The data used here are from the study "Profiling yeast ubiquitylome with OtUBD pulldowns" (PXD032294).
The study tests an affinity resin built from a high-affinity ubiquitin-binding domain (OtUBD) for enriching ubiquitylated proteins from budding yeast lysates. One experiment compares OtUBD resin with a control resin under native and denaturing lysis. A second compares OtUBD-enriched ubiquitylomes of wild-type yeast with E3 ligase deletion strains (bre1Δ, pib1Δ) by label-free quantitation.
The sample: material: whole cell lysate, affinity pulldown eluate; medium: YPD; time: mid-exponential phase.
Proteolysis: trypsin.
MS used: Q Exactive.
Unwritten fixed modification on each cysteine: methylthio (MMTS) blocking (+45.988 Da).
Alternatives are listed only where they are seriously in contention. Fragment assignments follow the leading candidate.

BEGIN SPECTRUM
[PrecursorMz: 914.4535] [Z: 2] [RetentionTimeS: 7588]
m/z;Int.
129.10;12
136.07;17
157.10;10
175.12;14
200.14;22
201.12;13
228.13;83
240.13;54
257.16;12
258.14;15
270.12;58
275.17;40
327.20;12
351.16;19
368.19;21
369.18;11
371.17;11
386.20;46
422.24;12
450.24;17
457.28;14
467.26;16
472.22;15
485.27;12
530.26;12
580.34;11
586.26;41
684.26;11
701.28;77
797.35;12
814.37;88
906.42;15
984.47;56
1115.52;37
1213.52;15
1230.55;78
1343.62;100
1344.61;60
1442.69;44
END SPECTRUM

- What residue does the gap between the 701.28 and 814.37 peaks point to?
  Gap of 113.09 observed, consistent with residue mass 113.08 for leucine or isoleucine (L/I).

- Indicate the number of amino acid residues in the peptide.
  Residue count: 17.

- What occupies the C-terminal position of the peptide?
  The residue is asparagine (N).

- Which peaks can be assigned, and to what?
  1343.62  y12
814.37  y7
228.13  int(VQ)
1230.55  y11
701.28  y6
270.12  y2
984.47  y9
240.13  b3-H2O
386.20  b4
1442.69  y13
586.26  y5
1115.52  y10
200.14  int(VQ-CO)
368.19  b4-H2O
467.26  b5-H2O
472.22  y4
1213.52  y11-NH3
258.14  b3
457.28  a5
201.12  int(TV)
797.35  y7-NH3
485.27  b5
327.20  int(VQV)
369.18  b4-NH3
580.34  b6-H2O
371.17  y3
684.26  y6-NH3

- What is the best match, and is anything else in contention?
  {"GTVQVLDMAVIDNTTHN": "strong, 90%"}

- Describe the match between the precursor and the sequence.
  The expected m/z is 914.4489, making the error +5.0 ppm.